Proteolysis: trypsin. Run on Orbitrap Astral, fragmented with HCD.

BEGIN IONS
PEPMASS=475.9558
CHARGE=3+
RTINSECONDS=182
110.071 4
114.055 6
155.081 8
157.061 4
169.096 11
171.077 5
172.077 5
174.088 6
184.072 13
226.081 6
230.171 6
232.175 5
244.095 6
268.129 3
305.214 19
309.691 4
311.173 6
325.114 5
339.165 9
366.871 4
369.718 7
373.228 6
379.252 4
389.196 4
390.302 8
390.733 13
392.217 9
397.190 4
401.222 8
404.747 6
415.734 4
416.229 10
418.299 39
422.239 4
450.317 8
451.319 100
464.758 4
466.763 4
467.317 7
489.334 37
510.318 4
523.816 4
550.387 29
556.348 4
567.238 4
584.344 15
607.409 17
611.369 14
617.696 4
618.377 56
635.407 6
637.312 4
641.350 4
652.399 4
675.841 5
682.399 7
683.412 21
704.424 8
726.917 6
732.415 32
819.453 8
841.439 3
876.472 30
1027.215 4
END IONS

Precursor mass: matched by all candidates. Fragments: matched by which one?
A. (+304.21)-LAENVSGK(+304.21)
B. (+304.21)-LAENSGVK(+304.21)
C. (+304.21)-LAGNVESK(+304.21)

Option B: (+304.21)-LAENSGVK(+304.21). b and y ions matched to peaks: 6 for A, 10 for B and 3 for C.

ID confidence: confident, 99%
Annotated peaks:
int. EN-H2O: 226.081
int. EN: 244.095
intact tag: 305.214
a1: 390.302
y5++: 404.747
b1: 418.299
y1: 451.319
b2: 489.334
y2: 550.387
y3: 607.409
b3: 618.377
a4: 704.424
b4: 732.415
b5: 819.453
b6: 876.472